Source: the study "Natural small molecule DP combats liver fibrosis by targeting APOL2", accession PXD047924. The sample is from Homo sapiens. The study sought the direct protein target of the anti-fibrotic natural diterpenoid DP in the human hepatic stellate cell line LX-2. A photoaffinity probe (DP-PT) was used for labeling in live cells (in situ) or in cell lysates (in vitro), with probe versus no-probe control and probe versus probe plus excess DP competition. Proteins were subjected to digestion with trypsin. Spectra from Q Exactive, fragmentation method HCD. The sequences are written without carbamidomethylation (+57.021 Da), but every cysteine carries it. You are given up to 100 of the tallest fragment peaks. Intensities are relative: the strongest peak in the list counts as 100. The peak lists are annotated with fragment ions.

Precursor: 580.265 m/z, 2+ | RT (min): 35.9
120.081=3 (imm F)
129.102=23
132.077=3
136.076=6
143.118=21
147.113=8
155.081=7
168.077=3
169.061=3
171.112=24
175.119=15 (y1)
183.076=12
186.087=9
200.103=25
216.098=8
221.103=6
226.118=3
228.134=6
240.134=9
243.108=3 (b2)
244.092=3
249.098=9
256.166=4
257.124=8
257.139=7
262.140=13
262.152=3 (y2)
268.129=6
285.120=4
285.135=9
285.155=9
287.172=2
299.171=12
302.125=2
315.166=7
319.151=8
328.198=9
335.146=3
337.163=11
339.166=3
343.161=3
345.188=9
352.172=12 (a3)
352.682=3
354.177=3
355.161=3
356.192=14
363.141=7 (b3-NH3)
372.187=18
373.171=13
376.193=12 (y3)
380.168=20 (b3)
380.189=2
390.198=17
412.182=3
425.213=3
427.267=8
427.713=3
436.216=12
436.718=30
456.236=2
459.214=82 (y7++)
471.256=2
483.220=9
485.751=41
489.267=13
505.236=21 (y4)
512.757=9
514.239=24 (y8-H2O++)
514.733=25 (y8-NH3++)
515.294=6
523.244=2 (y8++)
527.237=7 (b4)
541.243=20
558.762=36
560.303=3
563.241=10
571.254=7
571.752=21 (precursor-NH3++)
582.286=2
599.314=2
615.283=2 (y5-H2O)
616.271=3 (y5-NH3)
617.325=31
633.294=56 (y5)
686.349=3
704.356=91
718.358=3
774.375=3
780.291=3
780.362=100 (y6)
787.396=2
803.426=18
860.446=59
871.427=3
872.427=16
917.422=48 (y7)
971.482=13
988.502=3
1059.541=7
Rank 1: [+43.0058]-AQHFQENSR (prob. 0.80)
Observed mass: 1158.515 Da